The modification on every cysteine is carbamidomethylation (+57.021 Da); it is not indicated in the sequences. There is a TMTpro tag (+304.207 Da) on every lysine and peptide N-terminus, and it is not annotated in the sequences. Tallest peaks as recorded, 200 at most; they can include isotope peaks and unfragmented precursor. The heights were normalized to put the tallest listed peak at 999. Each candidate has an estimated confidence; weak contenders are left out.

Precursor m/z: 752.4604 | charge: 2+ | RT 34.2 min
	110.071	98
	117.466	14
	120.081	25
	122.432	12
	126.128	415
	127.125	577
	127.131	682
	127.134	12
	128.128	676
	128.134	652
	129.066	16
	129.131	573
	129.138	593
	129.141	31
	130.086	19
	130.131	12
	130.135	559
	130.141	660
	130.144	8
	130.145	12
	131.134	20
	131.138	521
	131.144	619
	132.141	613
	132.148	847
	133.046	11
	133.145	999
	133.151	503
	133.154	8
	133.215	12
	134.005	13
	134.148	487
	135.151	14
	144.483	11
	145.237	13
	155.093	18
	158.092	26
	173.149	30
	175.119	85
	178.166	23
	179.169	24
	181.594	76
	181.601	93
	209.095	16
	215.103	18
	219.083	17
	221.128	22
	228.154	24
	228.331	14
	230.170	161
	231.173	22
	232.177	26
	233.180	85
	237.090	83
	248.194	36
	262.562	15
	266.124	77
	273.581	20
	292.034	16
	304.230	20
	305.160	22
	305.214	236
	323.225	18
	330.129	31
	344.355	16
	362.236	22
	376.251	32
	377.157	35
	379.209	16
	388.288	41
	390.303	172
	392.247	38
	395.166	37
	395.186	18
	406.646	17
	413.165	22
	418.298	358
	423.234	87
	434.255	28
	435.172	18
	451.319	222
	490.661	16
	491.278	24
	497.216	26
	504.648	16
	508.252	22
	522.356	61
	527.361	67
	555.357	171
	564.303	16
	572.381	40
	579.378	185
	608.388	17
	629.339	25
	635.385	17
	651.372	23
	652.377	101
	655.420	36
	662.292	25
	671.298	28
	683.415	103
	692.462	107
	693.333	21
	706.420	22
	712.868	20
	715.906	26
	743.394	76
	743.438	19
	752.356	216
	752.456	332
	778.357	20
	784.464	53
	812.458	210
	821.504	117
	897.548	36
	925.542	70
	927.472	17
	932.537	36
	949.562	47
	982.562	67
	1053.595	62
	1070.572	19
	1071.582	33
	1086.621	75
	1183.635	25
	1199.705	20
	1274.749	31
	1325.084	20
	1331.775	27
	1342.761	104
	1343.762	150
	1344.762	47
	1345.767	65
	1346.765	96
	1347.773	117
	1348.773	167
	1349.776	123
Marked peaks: 451.319 (y1 +K), 522.356 (y2 +A), 579.378 (y3 +G), 692.462 (y4 +L), 821.504 (y5 +E), 949.562 (y6 +Q), 1086.621 (y7 +H), 418.298 (b1 +L), 555.357 (b2 +H), 683.415 (b3 +Q), 812.458 (b4 +E), 925.542 (b5 +L), 982.562 (b6 +G), 1053.595 (b7 +A), 932.537 (y6-NH3), 390.303 (a1), 527.361 (a2), 655.420 (a3), 784.464 (a4), 897.548 (a5), 752.456 (p 2+), 129.066 (int. GA), 266.124 (int. HQ), 377.157 (int. HQE-H2O), 395.166 (int. HQE), 508.252 (int. HQEL), 110.071 (immonium H), 305.214 (tag ion), 126.128 (reporter ion), 127.125 (reporter ion), 127.131 (reporter ion), 127.134 (reporter ion), 128.128 (reporter ion), 128.134 (reporter ion), 129.131 (reporter ion), 129.138 (reporter ion), 129.141 (reporter ion), 130.131 (reporter ion), 130.135 (reporter ion), 130.141 (reporter ion), 130.144 (reporter ion), 130.145 (reporter ion), 131.134 (reporter ion), 131.138 (reporter ion), 131.144 (reporter ion), 132.141 (reporter ion), 132.148 (reporter ion), 133.145 (reporter ion), 133.151 (reporter ion), 133.154 (reporter ion), 134.148 (reporter ion), 135.151 (reporter ion)
Proposed peptide: LHQELGAK
Confidence in the match: high
Could also be: none
PTMs: only the fixed ones | Theoretical neutral mass: 1502.9066 Da | Precursor error: -0.2 ppm | Explained intensity: 80% | Cleavages seen: 7 of 7 | Order not fixed by the main ion series: none

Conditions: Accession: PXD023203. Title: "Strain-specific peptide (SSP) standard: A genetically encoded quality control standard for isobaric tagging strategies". The biological material was derived from Mus musculus. Sample conditions: material: liver; mixed channels: liver from 8 mouse strains (129S1/SvImJ, A/J, C57BL/6J, CAST/EiJ, NOD/ShiLtJ, NZO/HlLtJ, PWK/PhJ, WSB/EiJ). Cleaved with trypsin. Instrument: Orbitrap Eclipse (fragmentation by HCD).